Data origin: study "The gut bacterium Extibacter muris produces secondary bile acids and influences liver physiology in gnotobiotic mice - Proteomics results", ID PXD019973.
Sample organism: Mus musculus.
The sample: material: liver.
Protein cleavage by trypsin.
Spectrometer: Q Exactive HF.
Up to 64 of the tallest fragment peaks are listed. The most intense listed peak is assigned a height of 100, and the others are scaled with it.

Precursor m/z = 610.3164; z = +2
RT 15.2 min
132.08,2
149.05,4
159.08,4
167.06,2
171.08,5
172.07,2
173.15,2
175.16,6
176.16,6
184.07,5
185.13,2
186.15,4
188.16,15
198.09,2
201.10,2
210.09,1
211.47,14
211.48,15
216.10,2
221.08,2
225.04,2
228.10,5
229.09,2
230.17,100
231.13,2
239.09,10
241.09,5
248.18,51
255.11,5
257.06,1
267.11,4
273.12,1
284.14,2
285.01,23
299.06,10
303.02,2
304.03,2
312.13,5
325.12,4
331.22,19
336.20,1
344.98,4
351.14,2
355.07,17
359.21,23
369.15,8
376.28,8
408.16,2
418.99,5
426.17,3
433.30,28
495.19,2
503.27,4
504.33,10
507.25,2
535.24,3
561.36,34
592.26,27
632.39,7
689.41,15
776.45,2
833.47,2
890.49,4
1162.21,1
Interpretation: TGGGGGGSGAGAGK(+229.16)
Confidence: 0.99
PTMs: a TMT 6/10/11-plex tag on K14
Elemental formula: C45[13C]4H83N16[15N]O19
Theoretical neutral mass: 1218.6156 Da
Explained intensity: 43%
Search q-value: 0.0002
Protein: CCAAT/enhancer-binding protein alpha (Cebpa, P53566)
Protein positions: 261-274
Taxon: Mus musculus
Assigned peaks: 159.08 is b(2) | 172.07 is int(GGG) | 198.09 is b(3)-18 | 216.10 is b(3) | 229.09 is int(GGGG) | 230.17 is whole tag | 255.11 is b(4)-18 | 273.12 is b(4) | 312.13 is b(5)-18 | 369.15 is b(6)-18 | 376.28 is y(1) | 426.17 is b(7)-18 | 433.30 is y(2) | 504.33 is y(3) | 561.36 is y(4) | 632.39 is y(5) | 689.41 is y(6) | 776.45 is y(7) | 833.47 is y(8) | 890.49 is y(9)